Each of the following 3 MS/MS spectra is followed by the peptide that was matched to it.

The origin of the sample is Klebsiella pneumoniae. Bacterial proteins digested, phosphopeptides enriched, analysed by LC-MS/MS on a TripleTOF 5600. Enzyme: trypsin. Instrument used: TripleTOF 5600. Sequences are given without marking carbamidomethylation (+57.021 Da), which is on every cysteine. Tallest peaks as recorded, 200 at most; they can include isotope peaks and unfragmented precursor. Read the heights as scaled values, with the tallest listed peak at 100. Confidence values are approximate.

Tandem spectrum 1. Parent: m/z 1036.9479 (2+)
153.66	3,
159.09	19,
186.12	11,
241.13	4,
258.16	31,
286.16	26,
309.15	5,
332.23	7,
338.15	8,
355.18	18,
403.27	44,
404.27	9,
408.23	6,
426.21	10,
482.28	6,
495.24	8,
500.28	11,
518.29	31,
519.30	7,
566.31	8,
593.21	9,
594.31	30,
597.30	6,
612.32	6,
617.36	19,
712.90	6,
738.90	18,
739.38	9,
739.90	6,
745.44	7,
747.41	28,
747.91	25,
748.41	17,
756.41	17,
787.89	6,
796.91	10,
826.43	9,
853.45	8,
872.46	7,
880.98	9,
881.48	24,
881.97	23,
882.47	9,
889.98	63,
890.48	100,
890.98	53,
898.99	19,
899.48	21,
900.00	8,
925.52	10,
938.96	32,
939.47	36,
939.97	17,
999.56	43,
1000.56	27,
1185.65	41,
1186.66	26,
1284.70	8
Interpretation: WVS[+79.9663]AS[+79.9663]VSVGS[+79.9663]QKVDAGKK - 0.90; WVS[+79.9663]ASVS[+79.9663]VGS[+79.9663]QKVDAGKK - 0.05
The fragments leave the site open.
Modified residues: phosphorylation on S3, phosphorylation on S5 and phosphorylation on S10 | Calculated monoisotopic mass: 2071.8782 Da | Precursor error: +1.5 ppm | Observed mass: 2071.881 Da
Peak labels (best match): [(332.23, "y_3"), (403.27, "y_4"), (518.29, "y_5"), (617.36, "y_6"), (286.16, "b_2"), (500.28, "y_5-H2O"), (999.56, "y_10-H3PO4"), (1185.65, "y_12-H3PO4"), (355.18, "b_3-H3PO4"), (426.21, "b_4-H3PO4"), (593.21, "b_5-H3PO4"), (258.16, "a_2"), (159.09, "imm. W"), (404.27, "y_4 iso1"), (519.30, "y_5 iso1"), (1000.56, "y_10-H3PO4 iso1"), (1186.66, "y_12-H3PO4 iso1")]

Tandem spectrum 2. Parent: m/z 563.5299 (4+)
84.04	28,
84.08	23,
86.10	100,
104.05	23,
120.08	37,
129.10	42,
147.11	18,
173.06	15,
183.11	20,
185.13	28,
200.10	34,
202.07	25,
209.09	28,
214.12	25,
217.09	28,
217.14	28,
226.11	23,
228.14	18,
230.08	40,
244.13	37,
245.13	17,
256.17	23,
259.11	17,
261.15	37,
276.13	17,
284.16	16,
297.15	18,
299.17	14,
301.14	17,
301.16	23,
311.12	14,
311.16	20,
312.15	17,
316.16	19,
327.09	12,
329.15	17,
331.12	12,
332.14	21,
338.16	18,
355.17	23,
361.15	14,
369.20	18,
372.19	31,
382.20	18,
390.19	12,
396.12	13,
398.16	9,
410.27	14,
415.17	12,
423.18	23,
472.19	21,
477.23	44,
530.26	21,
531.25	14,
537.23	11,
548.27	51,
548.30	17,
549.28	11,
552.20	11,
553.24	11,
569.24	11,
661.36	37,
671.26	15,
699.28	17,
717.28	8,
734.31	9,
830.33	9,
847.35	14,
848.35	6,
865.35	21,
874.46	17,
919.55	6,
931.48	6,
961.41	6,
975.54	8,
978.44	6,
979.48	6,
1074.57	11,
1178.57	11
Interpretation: N[+0.9840]GGVNSGFMIAQVTAAALASENK - 0.95
Modified residues: deamidation on N1 | Calculated monoisotopic mass: 2250.0950 Da | Precursor error: -2.0 ppm | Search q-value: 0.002 | Protein: Histidine ammonia-lyase (hutH, A6T6L1) | Observed mass: 2250.090 Da
Peak labels: [(147.11, "y_1"), (261.15, "y_2"), (390.19, "y_3"), (477.23, "y_4"), (548.27, "y_5"), (661.36, "y_6"), (874.46, "y_9"), (1074.57, "y_11"), (173.06, "b_2"), (230.08, "b_3"), (329.15, "b_4"), (734.31, "b_8"), (865.35, "b_9"), (978.44, "b_10"), (244.13, "y_2-NH3"), (372.19, "y_3-H2O"), (530.26, "y_5-H2O"), (569.24, "b_7-H2O"), (717.28, "b_8-NH3"), (847.35, "b_9-H2O"), (961.41, "b_10-NH3"), (214.12, "GGV internal"), (256.17, "AAL internal"), (299.17, "AQV internal"), (84.04, "imm. E-H2O"), (84.08, "imm. K-NH3"), (86.10, "imm. L/I"), (104.05, "imm. M"), (120.08, "imm. F"), (848.35, "b_9-H2O iso1")]

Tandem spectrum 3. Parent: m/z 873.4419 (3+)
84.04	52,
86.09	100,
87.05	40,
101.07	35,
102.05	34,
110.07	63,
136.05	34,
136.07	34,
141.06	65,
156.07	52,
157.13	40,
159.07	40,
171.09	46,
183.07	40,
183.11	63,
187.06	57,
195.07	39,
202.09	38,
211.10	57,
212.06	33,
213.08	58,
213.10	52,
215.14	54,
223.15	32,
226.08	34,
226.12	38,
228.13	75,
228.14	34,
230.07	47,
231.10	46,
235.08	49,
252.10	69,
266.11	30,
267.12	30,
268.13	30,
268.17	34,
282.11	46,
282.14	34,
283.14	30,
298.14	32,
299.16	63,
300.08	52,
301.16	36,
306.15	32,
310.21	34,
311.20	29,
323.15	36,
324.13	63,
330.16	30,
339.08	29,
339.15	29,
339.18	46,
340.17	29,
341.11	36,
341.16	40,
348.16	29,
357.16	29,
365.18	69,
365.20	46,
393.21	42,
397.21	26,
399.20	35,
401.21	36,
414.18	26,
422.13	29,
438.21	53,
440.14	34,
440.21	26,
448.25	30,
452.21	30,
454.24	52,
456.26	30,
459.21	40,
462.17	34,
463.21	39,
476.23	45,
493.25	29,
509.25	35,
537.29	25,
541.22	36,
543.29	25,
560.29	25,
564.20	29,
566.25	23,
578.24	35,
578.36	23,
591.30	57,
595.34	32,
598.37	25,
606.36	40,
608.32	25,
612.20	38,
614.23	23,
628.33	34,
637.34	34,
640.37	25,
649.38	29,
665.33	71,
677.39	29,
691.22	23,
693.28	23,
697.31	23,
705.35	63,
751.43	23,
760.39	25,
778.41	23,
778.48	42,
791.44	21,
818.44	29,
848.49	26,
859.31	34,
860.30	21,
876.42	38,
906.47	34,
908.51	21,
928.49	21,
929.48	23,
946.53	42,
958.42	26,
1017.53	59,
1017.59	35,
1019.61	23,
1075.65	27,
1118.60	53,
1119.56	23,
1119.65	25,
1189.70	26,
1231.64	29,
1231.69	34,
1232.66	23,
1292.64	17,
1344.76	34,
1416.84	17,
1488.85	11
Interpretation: GENDSGSTEVQVALLTAQINHLQGH - 0.90
Modified residues: none | Calculated monoisotopic mass: 2617.2732 Da | Precursor error: +11.7 ppm | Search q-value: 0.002 | Protein: Small ribosomal subunit protein uS15 (rpsO, A6TEI4) | Observed mass: 2617.304 Da | Termini: one end was not made by the enzyme
Peak labels: [(156.07, "y_1"), (213.10, "y_2"), (341.16, "y_3"), (171.09, "y_3++"), (454.24, "y_4"), (591.30, "y_5"), (705.35, "y_6"), (818.44, "y_7"), (1017.53, "y_9"), (1231.64, "y_11"), (1344.76, "y_12"), (323.15, "y_3-H2O"), (324.13, "y_3-NH3"), (401.21, "y_7-NH3++"), (929.48, "y_8-NH3"), (859.31, "b_9-H2O"), (86.09, "imm. L/I"), (110.07, "imm. H")]